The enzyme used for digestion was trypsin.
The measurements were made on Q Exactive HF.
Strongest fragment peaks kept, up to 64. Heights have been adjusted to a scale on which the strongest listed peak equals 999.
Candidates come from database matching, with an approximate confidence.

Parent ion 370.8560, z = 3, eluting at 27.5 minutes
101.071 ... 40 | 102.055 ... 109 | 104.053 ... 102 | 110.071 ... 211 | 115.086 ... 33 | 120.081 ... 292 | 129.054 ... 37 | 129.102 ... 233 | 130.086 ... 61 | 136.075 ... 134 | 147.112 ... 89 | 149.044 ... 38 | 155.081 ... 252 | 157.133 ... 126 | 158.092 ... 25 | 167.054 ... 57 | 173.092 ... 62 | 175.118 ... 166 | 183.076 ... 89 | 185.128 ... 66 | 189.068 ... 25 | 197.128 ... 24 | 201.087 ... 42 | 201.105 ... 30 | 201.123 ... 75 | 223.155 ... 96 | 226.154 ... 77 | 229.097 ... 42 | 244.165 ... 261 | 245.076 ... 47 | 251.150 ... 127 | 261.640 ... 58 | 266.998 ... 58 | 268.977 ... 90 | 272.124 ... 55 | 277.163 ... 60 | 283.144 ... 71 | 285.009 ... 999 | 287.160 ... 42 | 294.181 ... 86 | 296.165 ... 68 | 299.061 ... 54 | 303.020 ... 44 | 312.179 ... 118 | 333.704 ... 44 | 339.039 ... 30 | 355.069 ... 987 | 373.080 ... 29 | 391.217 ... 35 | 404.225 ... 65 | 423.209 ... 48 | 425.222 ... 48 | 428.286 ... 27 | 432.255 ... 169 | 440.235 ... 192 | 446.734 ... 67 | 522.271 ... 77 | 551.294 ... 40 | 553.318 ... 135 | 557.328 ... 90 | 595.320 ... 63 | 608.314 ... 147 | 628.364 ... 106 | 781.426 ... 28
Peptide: EAEDLLQHR
Confidence: high
Runners-up: none close
Theoretical neutral mass: 1109.5465 Da
Matched intensity: 20%
Bonds covered: 7 of 8
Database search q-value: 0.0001
Neutral mass: 1109.546 Da
Fragment assignments: 110.071 -> imm H, 440.235 -> y3+, 175.118 -> y1+, 553.318 -> y4+, 312.179 -> y2+, 102.055 -> a1+, 183.076 -> b2-H2O+, 446.734 -> y7-H2O++, 173.092 -> a2+, 277.163 -> y4++, 423.209 -> y3-NH3+, 333.704 -> y5++, 201.087 -> b2+, 101.071 -> imm Q, 391.217 -> y6++, 781.426 -> y6+, 158.092 -> y1-NH3+